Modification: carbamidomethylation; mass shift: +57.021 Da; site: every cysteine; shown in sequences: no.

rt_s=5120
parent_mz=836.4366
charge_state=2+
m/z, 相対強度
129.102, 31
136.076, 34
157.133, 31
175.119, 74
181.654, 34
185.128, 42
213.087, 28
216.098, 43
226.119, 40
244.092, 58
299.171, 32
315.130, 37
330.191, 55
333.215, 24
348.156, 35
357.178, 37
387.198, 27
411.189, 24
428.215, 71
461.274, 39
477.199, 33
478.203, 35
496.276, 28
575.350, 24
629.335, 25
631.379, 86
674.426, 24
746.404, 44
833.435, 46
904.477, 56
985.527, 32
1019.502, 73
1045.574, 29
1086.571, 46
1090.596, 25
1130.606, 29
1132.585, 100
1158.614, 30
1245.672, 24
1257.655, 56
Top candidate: LATEPDAHYVLVSTR
Match confidence: 90%
Other possibilities: -
Monoisotopic mass: 1670.8628 Da | Mass error: -2.5 ppm | Intensity explained: 19% | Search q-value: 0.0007 | Source protein: CysO-cysteine peptidase (mec, P9WHS1) | Protein positions: 104-118 | Taxon: Mycobacterium tuberculosis | Measured neutral mass: 1670.859 Da
Marked peaks: imm. Y at 136.076 | a2 at 157.133 | y1 at 175.119 | b2 at 185.128 | y5 at 575.350 | y11++ at 629.335 | y9 at 1045.574 | y11 at 1257.655

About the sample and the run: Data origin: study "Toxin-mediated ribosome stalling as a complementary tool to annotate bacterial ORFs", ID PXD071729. The sample was obtained from Mycobacterium tuberculosis H37Rv. Digestion was done with trypsin. Spectra were acquired on Orbitrap Eclipse.